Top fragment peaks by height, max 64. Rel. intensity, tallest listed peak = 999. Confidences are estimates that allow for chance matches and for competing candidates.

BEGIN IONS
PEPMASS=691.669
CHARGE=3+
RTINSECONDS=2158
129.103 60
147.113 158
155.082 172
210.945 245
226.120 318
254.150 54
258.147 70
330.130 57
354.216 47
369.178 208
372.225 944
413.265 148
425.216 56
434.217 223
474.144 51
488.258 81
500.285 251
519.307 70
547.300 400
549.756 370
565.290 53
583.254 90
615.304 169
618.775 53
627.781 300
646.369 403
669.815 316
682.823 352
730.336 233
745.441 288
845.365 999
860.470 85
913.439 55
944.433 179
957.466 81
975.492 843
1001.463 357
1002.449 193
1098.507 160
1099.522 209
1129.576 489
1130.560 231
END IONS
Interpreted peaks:
- y1-H2O, 129.103
- y1, 147.113
- GP internal, 155.082
- b3, 226.120
- PGV internal, 254.150
- y2-NH3, 258.147
- VDD internal, 330.130
- y3-H2O, 354.216
- DPGV internal, 369.178
- y3, 372.225
- b5, 434.217
- y5, 500.285
- a6, 519.307
- b6, 547.300
- y11^2, 549.756
- b12^2, 565.290
- y6, 615.304
- b7, 646.369
- y7, 730.336
- b8, 745.441
- y8, 845.365
- b9, 860.470
- y9, 944.433
- b10-H2O, 957.466
- b10, 975.492
- y10, 1001.463
- y11, 1098.507
- b12, 1129.576
Rank 1: AGPAHIVVDDPGVDDDGAPQK
Confidence: 99%
Also possible: none close
Modified residues: none
Formula: C88H137N25O33
Monoisotopic mass: 2071.9811 Da
Intensity explained: 76%
Backbone bonds with an ion: 15 of 20
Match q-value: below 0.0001
From protein: HemY N-terminal domain-containing protein (BruAb1_1861, Q57B11)
Protein's organism: Brucella abortus
Observed mass: 2071.985 Da
Residues whose order the peaks leave open: A1-P3, A4-H5, G17-A18, P19-Q20

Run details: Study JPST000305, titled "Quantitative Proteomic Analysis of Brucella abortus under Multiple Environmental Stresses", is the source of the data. This one is from Brucella abortus. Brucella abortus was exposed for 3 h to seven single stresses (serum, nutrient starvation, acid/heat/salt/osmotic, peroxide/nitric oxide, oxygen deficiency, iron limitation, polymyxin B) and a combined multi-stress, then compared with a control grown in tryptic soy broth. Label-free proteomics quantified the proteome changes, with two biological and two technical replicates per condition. Conditions of this sample: strain: 104-M; material: cells. Peptides were generated by digestion with trypsin. The instrument in this experiment was Q Exactive.